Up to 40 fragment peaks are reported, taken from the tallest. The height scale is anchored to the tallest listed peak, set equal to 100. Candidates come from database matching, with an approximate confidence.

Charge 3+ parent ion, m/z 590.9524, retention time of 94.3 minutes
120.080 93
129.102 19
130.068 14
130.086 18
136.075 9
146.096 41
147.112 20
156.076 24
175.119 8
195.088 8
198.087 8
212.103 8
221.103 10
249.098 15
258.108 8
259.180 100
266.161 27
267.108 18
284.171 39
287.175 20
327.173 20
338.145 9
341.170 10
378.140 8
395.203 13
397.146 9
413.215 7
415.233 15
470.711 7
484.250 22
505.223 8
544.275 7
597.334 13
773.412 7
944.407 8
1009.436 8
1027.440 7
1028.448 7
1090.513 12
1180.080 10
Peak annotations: y1 = 147.112; y2 = 284.171; y3 = 413.215; y4 = 484.250; y5 = 597.334; y10 = 1090.513; b2 = 287.175; b3 = 415.233; b4 = 544.275; b5 2+ = 341.170; b8 2+ = 470.711; b9 = 1027.440; y1-H2O = 129.102; y1-NH3 = 130.086; y2-H2O = 266.161; y3-H2O = 395.203; b9-H2O = 1009.436; b9-H2O 2+ = 505.223; a1 = 146.096; a2 = 259.180; int. HG = 195.088; int. EH-H2O = 249.098; int. QE = 258.108; int. EH = 267.108; int. AEH = 338.145; int. HGSD = 397.146; immonium F = 120.080; b9 isotope = 1028.448
Ranked matches:
1) (+26.02)-FLQEHGSDSFLAEHK (0.85)
Precursor error: -1.1 ppm
Explained intensity: 81%
Backbone bonds with an ion: 11 of 14
From protein: Peptidyl-prolyl cis-trans isomerase FKBP3 (FKBP3, Q00688)
Residues: 28-42

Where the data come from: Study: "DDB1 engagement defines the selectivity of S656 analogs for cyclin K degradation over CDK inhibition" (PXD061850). Sampled organism(s): Homo sapiens. Sample conditions: strain: OCI-AML5; material: cells. Protein cleavage by trypsin. Fragmentation: HCD; instrument: Q Exactive HF.